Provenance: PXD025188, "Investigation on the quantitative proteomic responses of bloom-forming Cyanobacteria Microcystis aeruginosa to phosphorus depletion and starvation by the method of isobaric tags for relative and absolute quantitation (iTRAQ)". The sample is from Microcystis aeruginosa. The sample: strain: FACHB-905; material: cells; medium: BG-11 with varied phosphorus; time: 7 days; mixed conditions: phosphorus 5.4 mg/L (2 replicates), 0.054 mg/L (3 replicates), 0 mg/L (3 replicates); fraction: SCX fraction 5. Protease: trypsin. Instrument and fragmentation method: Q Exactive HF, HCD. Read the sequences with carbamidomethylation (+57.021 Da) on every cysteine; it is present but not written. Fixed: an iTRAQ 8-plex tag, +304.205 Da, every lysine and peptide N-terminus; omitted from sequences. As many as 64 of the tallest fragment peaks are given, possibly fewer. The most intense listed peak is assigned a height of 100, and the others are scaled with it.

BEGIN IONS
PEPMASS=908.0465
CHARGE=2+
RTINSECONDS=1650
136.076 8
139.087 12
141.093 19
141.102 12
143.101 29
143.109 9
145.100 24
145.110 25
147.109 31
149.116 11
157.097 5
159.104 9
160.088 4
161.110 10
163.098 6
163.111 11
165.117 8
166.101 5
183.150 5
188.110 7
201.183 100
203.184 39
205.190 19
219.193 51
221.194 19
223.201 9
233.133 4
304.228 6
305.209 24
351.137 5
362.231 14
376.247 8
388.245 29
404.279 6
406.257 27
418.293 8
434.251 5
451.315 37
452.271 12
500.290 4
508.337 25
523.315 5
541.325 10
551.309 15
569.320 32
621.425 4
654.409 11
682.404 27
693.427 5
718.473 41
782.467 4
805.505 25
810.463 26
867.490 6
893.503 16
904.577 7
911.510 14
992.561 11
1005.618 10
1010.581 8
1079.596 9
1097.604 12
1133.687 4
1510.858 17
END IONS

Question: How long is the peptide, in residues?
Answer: A total of 11 residues.

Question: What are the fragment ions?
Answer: 451.315 = y1 +K; 508.337 = y2 +G; 621.425 = y3 +L; 718.473 = y4 +P; 805.505 = y5 +S; 904.577 = y6 +V; 1005.618 = y7 +T; 1133.687 = y8 +Q; 406.257 = b1 +T; 569.320 = b2 +Y; 682.404 = b3 +L; 810.463 = b4 +Q; 911.510 = b5 +T; 1010.581 = b6 +V; 1097.604 = b7 +S; 551.309 = b2-H2O; 893.503 = b5-H2O; 992.561 = b6-H2O; 1079.596 = b7-H2O; 541.325 = a2; 654.409 = a3; 782.467 = a4; 136.076 = Y immonium; 305.209 = tag ion

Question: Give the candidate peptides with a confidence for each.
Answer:
* TYLQTVSPLGK (prob. 99%)

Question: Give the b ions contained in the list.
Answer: b1, b2, b3, b4, b5, b6 and b7.

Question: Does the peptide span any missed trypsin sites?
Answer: Zero missed sites.